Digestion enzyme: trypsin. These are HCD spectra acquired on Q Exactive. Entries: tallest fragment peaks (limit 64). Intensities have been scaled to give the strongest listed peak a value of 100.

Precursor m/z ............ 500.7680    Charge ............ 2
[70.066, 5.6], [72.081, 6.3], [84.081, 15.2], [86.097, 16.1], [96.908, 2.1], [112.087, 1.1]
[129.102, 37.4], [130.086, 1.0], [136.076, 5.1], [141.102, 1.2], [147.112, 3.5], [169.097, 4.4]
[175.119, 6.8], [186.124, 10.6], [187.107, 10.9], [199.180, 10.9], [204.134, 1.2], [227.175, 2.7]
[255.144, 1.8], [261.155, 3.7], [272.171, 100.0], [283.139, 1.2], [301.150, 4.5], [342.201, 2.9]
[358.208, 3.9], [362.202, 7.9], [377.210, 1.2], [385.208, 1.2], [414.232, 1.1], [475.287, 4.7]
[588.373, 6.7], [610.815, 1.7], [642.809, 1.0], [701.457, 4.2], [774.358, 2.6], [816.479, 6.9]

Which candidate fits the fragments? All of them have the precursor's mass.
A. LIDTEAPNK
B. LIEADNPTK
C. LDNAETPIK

The peptide is LIDTEAPNK (A).

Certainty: 99%
Fragment assignments: 147.112 [y1], 261.155 [y2], 358.208 [y3], 774.358 [y7], 227.175 [b2], 342.201 [b3], 129.102 [y1-H2O], 130.086 [y1-NH3], 199.180 [a2], 70.066 [immonium P], 84.081 [immonium K-NH3], 86.097 [immonium L/I]